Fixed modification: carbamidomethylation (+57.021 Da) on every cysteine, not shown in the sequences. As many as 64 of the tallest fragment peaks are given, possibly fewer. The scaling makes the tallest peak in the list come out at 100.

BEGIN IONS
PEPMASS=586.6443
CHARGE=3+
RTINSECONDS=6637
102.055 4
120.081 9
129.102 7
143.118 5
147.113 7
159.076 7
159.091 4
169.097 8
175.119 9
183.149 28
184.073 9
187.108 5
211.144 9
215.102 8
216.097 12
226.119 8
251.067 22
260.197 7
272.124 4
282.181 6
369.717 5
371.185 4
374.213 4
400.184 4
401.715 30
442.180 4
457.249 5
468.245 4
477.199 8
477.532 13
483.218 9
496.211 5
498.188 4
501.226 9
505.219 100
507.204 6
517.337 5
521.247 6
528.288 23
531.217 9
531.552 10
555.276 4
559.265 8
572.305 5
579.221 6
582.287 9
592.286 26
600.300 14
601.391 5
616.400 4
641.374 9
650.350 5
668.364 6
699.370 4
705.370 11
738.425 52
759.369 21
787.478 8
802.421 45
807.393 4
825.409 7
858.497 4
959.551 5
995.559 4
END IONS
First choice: TGGLGDVVGSLPIAM(ox)AQR
ID confidence: 99%
Alternative assignments: none close
Modifications: oxidation on M15 | Chemical formula: C74H128N22O25S | Monoisotopic mass: 1756.9142 Da | Precursor mass error: -1.8 ppm | Matched intensity: 44% | Bonds covered: 11 of 17 | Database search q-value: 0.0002 | From protein: Starch synthase, chloroplastic/amyloplastic (D9Q98_001920, A0A9D4TWM7) | Protein's organism: Chlorella vulgaris | Measured neutral mass: 1756.911 Da | Residues the ladder does not order: T1-G2, L4-D6, G9-L11, A16-Q17
Identified fragments: 738.425: y7-CH4SO, 802.421: y7, 401.715: y7^2, 592.286: y5, 528.288: y5-CH4SO, 600.300: b7, 216.097: b3, 705.370: y6, 175.119: y1, 483.218: b6-H2O, 501.226: b6, 641.374: y6-CH4SO, 582.287: b7-H2O, 825.409: b10-H2O, 159.076: b2, 282.181: int. PIA, 521.247: y4, 572.305: a7, 369.717: y7-CH4SO^2, 457.249: y4-CH4SO, 374.213: y3, 995.559: y10-CH4SO, 699.370: b8, 272.124: int. GDV

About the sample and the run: Material from Chlorella vulgaris was analysed. Sample details: material: whole cells; treatment: spark discharge; extract: pellet; time: directly processed. The peptides come from proteins digested with trypsin. Mass spectrometer Q Exactive, fragmentation HCD.